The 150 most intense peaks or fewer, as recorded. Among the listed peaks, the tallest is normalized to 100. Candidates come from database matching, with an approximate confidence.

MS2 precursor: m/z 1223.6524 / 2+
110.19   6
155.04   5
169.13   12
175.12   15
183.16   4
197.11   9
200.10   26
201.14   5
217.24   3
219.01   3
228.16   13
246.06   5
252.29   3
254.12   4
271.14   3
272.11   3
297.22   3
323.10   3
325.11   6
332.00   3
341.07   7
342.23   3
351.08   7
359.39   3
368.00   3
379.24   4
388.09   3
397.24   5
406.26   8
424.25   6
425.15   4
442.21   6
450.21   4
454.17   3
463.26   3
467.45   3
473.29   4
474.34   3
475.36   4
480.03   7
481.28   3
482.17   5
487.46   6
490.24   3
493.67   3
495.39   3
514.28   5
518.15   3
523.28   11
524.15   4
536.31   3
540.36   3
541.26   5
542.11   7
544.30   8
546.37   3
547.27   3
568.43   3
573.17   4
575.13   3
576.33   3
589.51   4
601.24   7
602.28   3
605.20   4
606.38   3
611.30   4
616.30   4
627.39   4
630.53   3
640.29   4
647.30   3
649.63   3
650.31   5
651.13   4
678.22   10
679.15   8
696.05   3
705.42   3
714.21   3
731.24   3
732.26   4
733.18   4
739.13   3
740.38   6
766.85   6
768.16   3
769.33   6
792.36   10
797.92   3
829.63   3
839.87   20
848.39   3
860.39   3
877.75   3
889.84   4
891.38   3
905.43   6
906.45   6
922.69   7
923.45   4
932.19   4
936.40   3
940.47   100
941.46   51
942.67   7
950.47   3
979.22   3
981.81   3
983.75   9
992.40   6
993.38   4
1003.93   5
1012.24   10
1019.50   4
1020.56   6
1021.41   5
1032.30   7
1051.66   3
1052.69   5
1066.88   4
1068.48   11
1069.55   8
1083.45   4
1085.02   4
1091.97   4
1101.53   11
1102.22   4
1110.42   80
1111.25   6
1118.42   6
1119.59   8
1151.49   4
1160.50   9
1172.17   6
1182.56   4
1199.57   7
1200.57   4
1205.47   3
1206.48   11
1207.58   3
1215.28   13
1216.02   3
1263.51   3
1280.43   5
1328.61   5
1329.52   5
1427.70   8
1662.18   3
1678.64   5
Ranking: {"NIPVGSTVHNVEMKPGK(+57.02)GGQLAR": "70%"}
Peak assignments: y1 at 175.12, y2 at 246.06, y5 at 544.30, y6 at 601.24, y9 at 940.47, y10 at 1068.48, y11 at 1199.57, y12 at 1328.61, y13 at 1427.70, y15^2+ at 839.87, y18^2+ at 983.75, y19^2+ at 1012.24, y21^2+ at 1110.42, b2 at 228.16, b3 at 325.11, b4 at 424.25, b5 at 481.28, b9 at 905.43, b10 at 1019.50, y11-17 at 1182.56, b4-18 at 406.26, b5-18 at 463.26, b11-17 at 1101.53, a2 at 200.10, a3 at 297.22, a6 at 540.36, a8 at 740.38, y6 isotope at 602.28, y9 isotope at 941.46, y10 isotope at 1069.55, y11 isotope at 1200.57

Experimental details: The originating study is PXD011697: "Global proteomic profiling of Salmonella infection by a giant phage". Material from Salmonella phage SPN3US was analysed. Experimental condition: material: cells; medium: M9CA medium with glucose. The digestion used trypsin. Tandem mass spectra were obtained on Orbitrap Fusion Lumos. MS2 resolution: low (0.5 m/z tolerance).